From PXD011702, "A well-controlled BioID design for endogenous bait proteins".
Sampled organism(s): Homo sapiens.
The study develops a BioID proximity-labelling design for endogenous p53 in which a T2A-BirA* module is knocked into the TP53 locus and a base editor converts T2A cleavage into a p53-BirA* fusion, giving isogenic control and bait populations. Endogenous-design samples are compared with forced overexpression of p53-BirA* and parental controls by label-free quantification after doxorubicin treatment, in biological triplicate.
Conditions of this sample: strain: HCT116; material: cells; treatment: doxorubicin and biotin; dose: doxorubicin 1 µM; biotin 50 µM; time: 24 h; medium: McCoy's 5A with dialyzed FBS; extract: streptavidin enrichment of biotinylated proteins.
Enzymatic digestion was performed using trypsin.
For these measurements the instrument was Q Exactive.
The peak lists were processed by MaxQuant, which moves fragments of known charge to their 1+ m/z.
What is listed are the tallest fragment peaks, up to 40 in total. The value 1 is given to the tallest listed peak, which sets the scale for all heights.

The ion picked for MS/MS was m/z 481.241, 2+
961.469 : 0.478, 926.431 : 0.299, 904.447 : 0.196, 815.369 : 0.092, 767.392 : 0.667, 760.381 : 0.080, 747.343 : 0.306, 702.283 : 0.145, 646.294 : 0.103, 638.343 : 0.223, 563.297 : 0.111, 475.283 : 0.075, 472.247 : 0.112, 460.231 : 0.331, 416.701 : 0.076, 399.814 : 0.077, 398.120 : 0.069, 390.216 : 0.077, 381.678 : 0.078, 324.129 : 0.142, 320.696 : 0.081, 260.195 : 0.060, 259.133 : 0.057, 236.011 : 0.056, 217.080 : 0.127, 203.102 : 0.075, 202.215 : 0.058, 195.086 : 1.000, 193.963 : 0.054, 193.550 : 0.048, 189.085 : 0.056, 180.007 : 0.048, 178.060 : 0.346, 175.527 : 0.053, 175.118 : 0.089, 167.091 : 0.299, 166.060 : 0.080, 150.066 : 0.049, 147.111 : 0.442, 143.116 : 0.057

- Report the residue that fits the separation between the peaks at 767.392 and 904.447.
  Difference 137.055, in line with histidine (H) (residue mass 137.059).

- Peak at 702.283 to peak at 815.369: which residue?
  The observed gap, 113.086, agrees with the residue mass of leucine or isoleucine (L/I), 113.084.

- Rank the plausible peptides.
  GHEYTNIK
Match confidence: almost certain

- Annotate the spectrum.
  * 195.086 = b2
* 767.392 = y6
* 961.469 = prec
* 147.111 = y1
* 167.091 = a2
* 638.343 = y5
* 904.447 = y7
* 702.283 = b6
* 324.129 = b3
* 815.369 = b7
* 475.283 = y4
* 260.195 = y2